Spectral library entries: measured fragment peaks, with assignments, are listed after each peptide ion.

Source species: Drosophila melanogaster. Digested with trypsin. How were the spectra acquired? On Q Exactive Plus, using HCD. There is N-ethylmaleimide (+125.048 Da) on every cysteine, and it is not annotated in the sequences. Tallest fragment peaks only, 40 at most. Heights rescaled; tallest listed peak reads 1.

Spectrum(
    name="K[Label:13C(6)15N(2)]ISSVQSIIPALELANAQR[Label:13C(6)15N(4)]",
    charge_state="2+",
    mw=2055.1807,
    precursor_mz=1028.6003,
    mz_values=np.array([175.1189,185.1273,186.1237,214.1187,327.2025,456.2927,495.3382,505.3233,523.3330,553.3458,626.3145,651.3915,652.4135,682.3874,738.4242,753.4621,811.4295,833.4976,840.4934,851.5074,936.5996,939.5612,946.5812,964.5915,1019.5917,1091.6031,1092.6034,1115.5201,1182.6489,1205.6882,1214.5927,1297.6752,1318.7734,1405.8040,1410.7589,1511.8068,1533.8625,1632.9329,1727.8805,1807.0006]),
    intensity_values=np.array([0.03,0.03,0.07,0.11,0.05,0.04,0.03,0.03,0.10,1.00,0.03,0.08,0.05,0.05,0.05,0.03,0.04,0.04,0.11,0.19,0.03,0.06,0.04,0.38,0.09,0.04,0.71,0.04,0.05,0.28,0.03,0.10,0.07,0.16,0.05,0.04,0.14,0.03,0.05,0.04]),
    annotation=["","y1","","","","","a5","b5-H2O","b5","","","b6","","y6","b7","","y7","b8-H2O","","b8","a9","","b9-H2O","b9","precursor-H2O++","","y10","","","y11","","","y12","y13","","","y14","y15","","y17"]
)
Estimated confidence: near certain, 99%